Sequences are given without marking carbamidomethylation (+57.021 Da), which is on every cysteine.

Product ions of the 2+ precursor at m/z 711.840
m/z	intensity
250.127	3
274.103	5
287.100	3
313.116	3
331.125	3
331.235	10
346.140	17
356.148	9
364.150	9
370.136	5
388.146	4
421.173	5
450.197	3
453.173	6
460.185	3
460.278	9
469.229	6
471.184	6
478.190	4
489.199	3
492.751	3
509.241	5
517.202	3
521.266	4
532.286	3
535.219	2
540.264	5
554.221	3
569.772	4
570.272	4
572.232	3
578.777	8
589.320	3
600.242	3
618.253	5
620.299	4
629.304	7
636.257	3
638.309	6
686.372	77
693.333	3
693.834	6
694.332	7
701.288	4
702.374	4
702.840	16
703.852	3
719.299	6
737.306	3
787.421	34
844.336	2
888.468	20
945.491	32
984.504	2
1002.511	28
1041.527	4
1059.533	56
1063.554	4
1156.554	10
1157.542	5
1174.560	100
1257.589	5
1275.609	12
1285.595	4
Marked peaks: internal TDG = 274.103; internal DGGG = 287.100; internal TDGG = 331.125; y3 = 331.235; b3-H2O = 346.140; internal PEE = 356.148; b3 = 364.150; b4 = 421.173; a5 = 450.197; b5-H2O = 460.185; y4 = 460.278; internal PEEL = 469.229; b5 = 478.190; y10-H2O++ = 492.751; b6-H2O = 517.202; y11-H2O++ = 521.266; b6 = 535.219; internal PEELA = 540.264; y12-H2O++ = 578.777; y5 = 589.320; b7-H2O = 618.253; y13-H2O++ = 629.304; b7 = 636.257; y13++ = 638.309; y6 = 686.372; p-H2O++ = 702.840; b8-H2O = 719.299; b8 = 737.306; y7 = 787.421; y8 = 888.468; y9 = 945.491; y10-H2O = 984.504; y10 = 1002.511; y11-H2O = 1041.527; y11 = 1059.533; y12-H2O = 1156.554; y12-NH3 = 1157.542; y12 = 1174.560; y13-H2O = 1257.589; y13 = 1275.609
Candidate sequences: {"FTDGGGTTPEELAK": "99%"}
Modified residues: none
Chemical formula: C61H95N15O24
Monoisotopic mass: 1421.6674 Da
Intensity explained: 85%
Bond coverage: 11 of 13
From protein: Peptidase C39 domain-containing protein (MXAN_0115, Q1DG25)
Residues: 110-123
Taxon: Myxococcus xanthus
Order not shown by the fragments: L12-K14

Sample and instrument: Origin (species): Myxococcus xanthus DK 1622. Conditions of this sample: strain: DK1622 background; material: cells. Peptides were produced with trypsin as the protease. MS/MS on Orbitrap Exploris 480, fragmentation by HCD.